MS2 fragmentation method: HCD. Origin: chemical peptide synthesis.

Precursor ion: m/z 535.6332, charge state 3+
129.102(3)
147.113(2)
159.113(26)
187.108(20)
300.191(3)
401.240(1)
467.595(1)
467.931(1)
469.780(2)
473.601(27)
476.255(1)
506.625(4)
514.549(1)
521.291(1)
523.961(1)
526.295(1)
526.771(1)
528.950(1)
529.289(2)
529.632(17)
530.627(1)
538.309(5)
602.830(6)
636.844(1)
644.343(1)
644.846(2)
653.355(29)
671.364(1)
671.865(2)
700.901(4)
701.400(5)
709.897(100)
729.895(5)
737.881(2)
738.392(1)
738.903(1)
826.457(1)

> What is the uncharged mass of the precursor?
1603.878 Da, the result of (m/z minus 1.00728) times 3.

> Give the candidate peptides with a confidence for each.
{"SVLTEHQRLHTGVK": "almost certain, 99%"}

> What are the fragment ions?
y1-18	129.102
y1	147.113
a2	159.113
b2	187.108
b3	300.191
b4	401.240
y8^2	469.780
y12^3	473.601
b8^2	476.255
y13^3	506.625
prec-18^3	529.632
y9^2	538.309
y10^2	602.830
y11-18^2	644.343
y11-17^2	644.846
y11^2	653.355
y12^2	709.897
b13^2	729.895